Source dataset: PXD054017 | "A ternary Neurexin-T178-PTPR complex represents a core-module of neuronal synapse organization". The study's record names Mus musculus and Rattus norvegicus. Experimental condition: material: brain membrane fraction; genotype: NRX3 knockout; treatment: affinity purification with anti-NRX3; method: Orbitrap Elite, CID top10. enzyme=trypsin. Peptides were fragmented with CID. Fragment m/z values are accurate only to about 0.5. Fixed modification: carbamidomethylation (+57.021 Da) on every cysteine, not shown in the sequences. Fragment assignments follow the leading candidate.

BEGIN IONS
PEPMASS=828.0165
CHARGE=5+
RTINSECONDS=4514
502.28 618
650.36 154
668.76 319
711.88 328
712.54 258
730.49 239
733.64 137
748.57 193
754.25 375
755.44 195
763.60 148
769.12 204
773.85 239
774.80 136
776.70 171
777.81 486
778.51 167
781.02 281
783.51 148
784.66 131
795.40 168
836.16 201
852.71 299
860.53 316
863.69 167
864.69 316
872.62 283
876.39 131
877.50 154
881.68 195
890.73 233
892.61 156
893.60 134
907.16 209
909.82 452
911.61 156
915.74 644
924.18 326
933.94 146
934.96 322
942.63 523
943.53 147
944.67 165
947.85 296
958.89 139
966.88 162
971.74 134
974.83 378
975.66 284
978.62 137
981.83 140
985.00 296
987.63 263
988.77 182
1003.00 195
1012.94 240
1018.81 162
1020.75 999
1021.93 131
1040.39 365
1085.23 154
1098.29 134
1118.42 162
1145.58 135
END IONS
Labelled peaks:
y4: 502.28
y6: 730.49
y7: 877.50
y16(2+): 915.74
y18(2+): 1020.75
y19(2+): 1085.23
b9: 872.62
b10: 987.63
b10 isotope: 988.77
Interpretation: IPPPPLASVDLDEDFLFTEPLPPPLEFANSFDIPDDR - 0.90
Calculated mass: 4135.0354 Da | Error: +2.6 ppm | Explained intensity: 22% | Cleavages seen: 8 of 36